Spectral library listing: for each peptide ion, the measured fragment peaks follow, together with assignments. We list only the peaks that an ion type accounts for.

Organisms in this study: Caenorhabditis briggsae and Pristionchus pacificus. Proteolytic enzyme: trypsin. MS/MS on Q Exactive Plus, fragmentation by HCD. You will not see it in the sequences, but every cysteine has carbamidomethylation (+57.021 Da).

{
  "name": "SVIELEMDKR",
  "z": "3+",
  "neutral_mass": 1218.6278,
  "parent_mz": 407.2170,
  "mz_values": [86.10, 102.06, 159.11, 175.12, 185.17, 187.11, 213.16, 215.14, 225.12, 243.13, 300.19, 303.21, 330.66, 339.66, 345.18, 356.22, 396.21, 418.24, 451.72, 460.73, 517.27, 549.28, 660.31, 678.32, 791.41, 902.44, 920.45],
  "intensity_values": [48, 5, 100, 6, 3, 20, 1, 25, 1, 27, 1, 19, 2, 2, 2, 2, 14, 2, 12, 12, 23, 8, 1, 11, 21, 1, 10],
  "label": ["L/I immonium", "E immonium", "a2", "y1", "int. VI-CO", "b2", "int. VI", "int. IE-CO", "int. IE-H2O", "int. IE", "b3", "y2", "y5-H2O++", "y5++", "y8+++", "int. IEL", "y6++", "y3", "y7-H2O++", "y7++", "y8++", "y4", "y5-H2O", "y5", "y6", "y7-H2O", "y7"]
}
Confidence: firm, 99%

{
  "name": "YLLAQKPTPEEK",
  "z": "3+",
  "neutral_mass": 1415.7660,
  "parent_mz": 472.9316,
  "mz_values": [101.07, 102.06, 129.10, 130.09, 136.08, 147.11, 157.13, 185.13, 199.18, 200.10, 227.18, 249.16, 257.16, 258.14, 276.16, 277.16, 313.19, 328.20, 414.73, 469.75, 470.25, 478.76, 502.25, 514.28, 562.31, 570.82, 603.30, 627.36, 682.34, 700.35, 828.45, 956.50, 1027.54],
  "intensity_values": [14, 3, 33, 6, 100, 13, 8, 8, 13, 7, 6, 70, 4, 8, 10, 20, 7, 2, 4, 3, 8, 5, 14, 19, 2, 58, 2, 14, 5, 32, 9, 3, 4],
  "label": ["Q immonium", "E immonium", "y1-H2O", "y1-NH3", "Y immonium", "y1", "int. LA-CO", "int. LA", "int. LL-CO", "int. AQ", "int. LL", "a2", "int. QK", "y2-H2O", "y2", "b2", "int. LAQ", "int. AQK", "y7++", "y8-H2O++", "y8-NH3++", "y8++", "y4", "y9++", "b10-H2O++", "y10++", "y5", "y11++", "y6-H2O", "y6", "y7", "y8", "y9"]
}
Confidence: firm, 99%

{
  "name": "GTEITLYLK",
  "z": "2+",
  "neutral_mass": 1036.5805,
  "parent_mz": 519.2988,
  "mz_values": [74.06, 84.05, 84.08, 86.10, 102.06, 129.10, 130.09, 131.08, 136.08, 141.07, 147.11, 159.08, 197.13, 203.10, 215.14, 231.10, 249.16, 260.20, 270.11, 277.15, 288.12, 319.20, 326.17, 344.18, 378.20, 423.26, 491.29, 510.29, 536.35, 597.32, 637.39, 750.48, 879.52],
  "intensity_values": [23, 18, 11, 68, 64, 16, 16, 82, 16, 62, 41, 79, 14, 6, 23, 10, 5, 37, 64, 7, 33, 8, 13, 5, 17, 40, 10, 30, 27, 5, 100, 58, 57],
  "label": ["T immonium", "E-H2O immonium", "K-NH3 immonium", "L/I immonium", "E immonium", "y1-H2O", "y1-NH3", "a2", "Y immonium", "b2-H2O", "y1", "b2", "int. IT-H2O", "int. TE-CO", "int. IT", "int. TE", "int. LY-CO", "y2", "b3-H2O", "int. LY", "b3", "y5++", "int. TEI-H2O", "int. TEI", "int. TLY", "y3", "int. ITLY", "precursor-H2O++", "y4", "b6-H2O", "y5", "y6", "y7"]
}
Confidence: firm, 99%

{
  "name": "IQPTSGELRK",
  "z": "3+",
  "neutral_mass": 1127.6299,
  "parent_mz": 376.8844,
  "mz_values": [84.04, 84.08, 86.10, 101.07, 102.06, 129.10, 130.09, 147.11, 171.11, 181.10, 199.11, 214.16, 225.12, 242.15, 296.50, 345.20, 395.72, 416.30, 435.25, 444.25, 499.28, 499.77, 602.37, 689.40, 790.44],
  "intensity_values": [4, 12, 100, 2, 3, 14, 4, 7, 13, 3, 11, 3, 9, 13, 3, 2, 7, 3, 4, 47, 7, 13, 3, 16, 13],
  "label": ["E-H2O immonium", "K-NH3 immonium", "L/I immonium", "Q immonium", "E immonium", "y1-H2O", "y1-NH3", "y1", "int. PT-CO", "int. PT-H2O", "int. PT", "a2", "b2-NH3", "b2", "y8+++", "y6++", "y7++", "y3", "y8-H2O++", "y8++", "y9-H2O++", "y9-NH3++", "y5", "y6", "y7"]
}
Confidence: firm, 99%